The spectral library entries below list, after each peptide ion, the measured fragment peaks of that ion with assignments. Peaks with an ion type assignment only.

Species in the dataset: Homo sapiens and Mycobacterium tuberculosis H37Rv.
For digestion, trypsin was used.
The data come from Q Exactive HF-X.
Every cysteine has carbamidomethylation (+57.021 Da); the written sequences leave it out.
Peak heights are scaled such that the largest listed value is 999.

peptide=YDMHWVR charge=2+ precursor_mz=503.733
136.076(999) <Imm-Y>
460.266(644) <y3+>
597.325(512) <y4+>
110.072(502) <Imm-H>
299.166(483) <y4++>
175.119(419) <y1+>
728.366(332) <y5+>
843.393(323) <y6+>
279.097(231) <b2+>
364.687(201) <y5++>
251.103(178) <a2+>
104.053(172) <Imm-M>
269.107(156) <int(MH)>
422.199(151) <y6++>
274.187(142) <y2+>
443.240(65) <y3-NH3+>
495.217(63) <precursor-NH3++>
324.146(60) <int(HW)>
158.092(54) <y1-NH3+>
112.087(50) <Imm-R-NH3>
384.134(50) <int(DMH)>
580.299(47) <y4-NH3+>
241.112(44) <int(MH-CO)>
547.196(44) <b4+>
519.202(42) <a4+>
455.186(39) <int(MHW)>
296.151(38) <int(HW-CO)>
Posterior probability: 0.99

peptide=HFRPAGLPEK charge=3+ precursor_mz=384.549
390.219(999) <b7++>
110.072(910) <Imm-H>
129.102(778) <y1-H2O+>
779.432(760) <b7+>
130.086(715) <y1-NH3+>
147.113(504) <y1+>
751.437(396) <a7+>
666.347(307) <b6+>
227.103(265) <int(PE)>
333.677(261) <b6++>
373.208(174) <y3+>
507.791(172) <y9++>
199.108(158) <int(PE-CO)>
438.746(144) <b8++>
503.267(123) <b9++>
441.237(100) <b3+>
258.145(98) <y2-H2O+>
257.140(71) <a2+>
424.209(65) <b3-NH3+>
423.223(59) <b3-H2O+>
285.135(59) <b2+>
221.122(52) <b3++>
276.156(49) <y2+>
102.055(48) <Imm-E>
120.081(46) <Imm-F>
649.319(39) <b6-NH3+>
762.405(32) <b7-NH3+>
Posterior probability: 0.99